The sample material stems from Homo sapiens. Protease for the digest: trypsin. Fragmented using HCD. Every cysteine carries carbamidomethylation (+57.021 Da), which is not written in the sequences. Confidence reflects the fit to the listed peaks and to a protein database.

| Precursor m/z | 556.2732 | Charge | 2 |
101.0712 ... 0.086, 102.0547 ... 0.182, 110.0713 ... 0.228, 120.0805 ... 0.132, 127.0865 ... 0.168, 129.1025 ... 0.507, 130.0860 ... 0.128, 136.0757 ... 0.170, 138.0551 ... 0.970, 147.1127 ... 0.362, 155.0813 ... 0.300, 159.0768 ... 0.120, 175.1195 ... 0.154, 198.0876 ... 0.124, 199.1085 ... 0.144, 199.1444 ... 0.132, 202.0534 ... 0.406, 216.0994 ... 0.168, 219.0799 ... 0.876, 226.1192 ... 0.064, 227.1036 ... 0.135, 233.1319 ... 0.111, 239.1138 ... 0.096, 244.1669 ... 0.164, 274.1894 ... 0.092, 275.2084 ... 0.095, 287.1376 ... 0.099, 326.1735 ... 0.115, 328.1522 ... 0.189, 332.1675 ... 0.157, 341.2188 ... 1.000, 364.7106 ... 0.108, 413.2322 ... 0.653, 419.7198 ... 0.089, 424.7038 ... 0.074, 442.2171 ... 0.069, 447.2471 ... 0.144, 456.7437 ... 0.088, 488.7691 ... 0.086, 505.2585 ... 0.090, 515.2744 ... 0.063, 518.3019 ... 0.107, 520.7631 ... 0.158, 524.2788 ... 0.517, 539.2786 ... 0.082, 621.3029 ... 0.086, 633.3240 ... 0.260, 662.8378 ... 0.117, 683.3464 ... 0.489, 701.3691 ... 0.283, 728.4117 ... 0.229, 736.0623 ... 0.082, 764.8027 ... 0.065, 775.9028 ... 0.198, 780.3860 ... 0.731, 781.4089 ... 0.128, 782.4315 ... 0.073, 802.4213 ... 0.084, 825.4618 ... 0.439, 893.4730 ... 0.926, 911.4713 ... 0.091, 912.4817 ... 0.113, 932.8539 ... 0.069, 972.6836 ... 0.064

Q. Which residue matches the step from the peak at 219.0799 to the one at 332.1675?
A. The observed gap, 113.0876, agrees with the residue mass of leucine or isoleucine (L/I), 113.0841.

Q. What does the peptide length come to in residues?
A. 9 residues long.

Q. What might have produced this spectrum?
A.
1. AM[Oxidation]LFDENKK (confidence 99%)

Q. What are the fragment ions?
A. 893.4730 = y7, 219.0799 = b2, 780.3860 = y6, 524.2788 = parent-CH4SO 2+, 129.1025 = y1-H2O, 147.1127 = y1, 155.0813 = b2-CH4SO, 633.3240 = y5, 102.0547 = Imm-E, 520.7631 = y8 2+, 332.1675 = b3, 447.2471 = y7 2+, 120.0805 = Imm-F, 130.0860 = y1-NH3, 518.3019 = y4, 275.2084 = y2

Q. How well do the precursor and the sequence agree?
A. Calculated m/z 556.2762 implies an error of -5.5 ppm.

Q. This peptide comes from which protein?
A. Serine/threonine-protein kinase MRCK beta (CDC42BPB, Q9Y5S2), residues 767 to 775.